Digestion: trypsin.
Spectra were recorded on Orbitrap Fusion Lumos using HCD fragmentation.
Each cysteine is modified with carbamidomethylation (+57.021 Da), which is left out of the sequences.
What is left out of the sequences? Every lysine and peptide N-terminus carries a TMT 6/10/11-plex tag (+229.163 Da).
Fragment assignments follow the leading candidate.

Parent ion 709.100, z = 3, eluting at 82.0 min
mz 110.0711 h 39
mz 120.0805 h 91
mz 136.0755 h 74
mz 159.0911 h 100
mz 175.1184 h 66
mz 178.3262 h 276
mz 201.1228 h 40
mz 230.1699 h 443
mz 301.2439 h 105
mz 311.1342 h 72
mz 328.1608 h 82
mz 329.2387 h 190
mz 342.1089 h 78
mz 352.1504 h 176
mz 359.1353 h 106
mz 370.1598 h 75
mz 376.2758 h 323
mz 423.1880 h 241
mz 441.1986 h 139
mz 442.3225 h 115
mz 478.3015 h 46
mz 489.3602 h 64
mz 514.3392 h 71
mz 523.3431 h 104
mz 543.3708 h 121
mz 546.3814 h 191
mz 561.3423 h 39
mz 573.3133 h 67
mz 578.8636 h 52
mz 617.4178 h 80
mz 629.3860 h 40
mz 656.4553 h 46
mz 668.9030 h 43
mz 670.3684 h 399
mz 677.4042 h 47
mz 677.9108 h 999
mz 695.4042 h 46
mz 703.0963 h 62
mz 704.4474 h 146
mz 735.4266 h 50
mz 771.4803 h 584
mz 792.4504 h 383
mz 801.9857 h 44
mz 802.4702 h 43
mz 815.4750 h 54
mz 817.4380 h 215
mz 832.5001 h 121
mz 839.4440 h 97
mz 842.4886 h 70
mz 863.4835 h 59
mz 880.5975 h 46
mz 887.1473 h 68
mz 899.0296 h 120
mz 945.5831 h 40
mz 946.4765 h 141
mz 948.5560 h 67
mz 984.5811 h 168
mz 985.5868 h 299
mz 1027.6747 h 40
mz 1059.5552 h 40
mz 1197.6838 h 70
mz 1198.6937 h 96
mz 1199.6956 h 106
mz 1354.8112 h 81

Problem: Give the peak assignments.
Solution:
mz,ion
376.2758,y1
523.3431,y2
880.5975,y3
1027.6747,y4
514.3392,y4(2+)
578.8636,y5(2+)
629.3860,y6(2+)
1354.8112,y7
677.9108,y7(2+)
735.4266,y8(2+)
842.4886,y10(2+)
899.0296,y11(2+)
329.2387,b1
442.3225,b2
543.3708,b3
656.4553,b4
771.4803,b5
801.9857,b10(2+)
668.9030,y7-H2O(2+)
301.2439,a1
703.0963,prec-H2O(3+)
120.0805,imm(F)
230.1699,cleaved tag

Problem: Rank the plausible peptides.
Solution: VLTIDPTEFKFK
Estimated confidence: secure

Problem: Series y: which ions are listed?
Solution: y1, y2, y3, y4, y5, y6, y7, y8, y10 and y11.

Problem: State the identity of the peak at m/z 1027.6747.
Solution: The peak at m/z 1027.6747 belongs to y4, i.e. the last 4 residues (FKFK), charge 1+.